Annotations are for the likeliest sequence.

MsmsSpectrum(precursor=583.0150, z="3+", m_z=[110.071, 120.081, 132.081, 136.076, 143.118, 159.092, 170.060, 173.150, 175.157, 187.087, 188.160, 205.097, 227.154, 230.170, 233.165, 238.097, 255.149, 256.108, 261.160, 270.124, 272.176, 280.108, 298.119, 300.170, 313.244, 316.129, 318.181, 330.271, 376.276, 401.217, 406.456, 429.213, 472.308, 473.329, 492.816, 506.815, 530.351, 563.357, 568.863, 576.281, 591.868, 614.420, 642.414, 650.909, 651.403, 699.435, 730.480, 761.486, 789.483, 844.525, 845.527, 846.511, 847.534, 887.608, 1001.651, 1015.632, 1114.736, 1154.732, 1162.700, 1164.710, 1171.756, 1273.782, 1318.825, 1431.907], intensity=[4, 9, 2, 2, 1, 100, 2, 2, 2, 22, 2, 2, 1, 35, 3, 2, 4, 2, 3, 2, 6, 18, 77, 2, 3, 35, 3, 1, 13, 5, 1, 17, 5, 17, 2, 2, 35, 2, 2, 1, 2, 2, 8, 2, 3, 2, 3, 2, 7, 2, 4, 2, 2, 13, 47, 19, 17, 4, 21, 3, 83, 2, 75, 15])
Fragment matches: 120.081: Imm-F, 159.092: Imm-W, 205.097: int. FG, 230.170: cleaved tag, 233.165: int. LF-28, 261.160: int. LF, 272.176: int. WL-28, 298.119: b2-18, 300.170: int. WL, 316.129: b2, 318.181: int. LFG, 376.276: y1, 401.217: a3, 429.213: b3, 472.308: int. NK(+229.16), 473.329: y2, 492.816: y5-17^2, 530.351: y3, 576.281: b4, 642.414: int. GINK(+229.16), 651.403: y8-17^2, 887.608: y4, 1001.651: y5, 1114.736: y6, 1154.732: y7-17, 1171.756: y7, 1318.825: y8, 1431.907: y9
Proposed sequence: (+42.01)-SWLFGINK(+229.16)GPK(+229.16)
Confidence in the match: 0.99
Elemental formula: C78[13C]8H133N17[15N]2O19 | Calculated mass: 1746.0234 Da | Intensity explained: 81% | Backbone bonds with an ion: 9 of 10 | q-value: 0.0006 | From protein: ATPase family AAA domain-containing protein 3A (ATAD3A, Q9NVI7) | Protein positions: 2-12 | Residues the ladder does not order: S1-W2

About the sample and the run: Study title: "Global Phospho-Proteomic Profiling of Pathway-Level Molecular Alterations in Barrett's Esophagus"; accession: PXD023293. The origin of the sample is Homo sapiens. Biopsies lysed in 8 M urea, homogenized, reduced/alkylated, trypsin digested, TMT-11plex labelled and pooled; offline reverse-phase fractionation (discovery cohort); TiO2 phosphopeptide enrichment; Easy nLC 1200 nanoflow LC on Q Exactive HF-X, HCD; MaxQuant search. Experimental condition: material: esophageal biopsy; multiplexed: Barrett's esophagus, paired adjacent normal and non-Barrett's control biopsies. Proteins were subjected to digestion with trypsin. The mass spectrometer was Q Exactive HF-X. Fragment peaks have been charge-reduced to 1+ wherever their charge could be determined.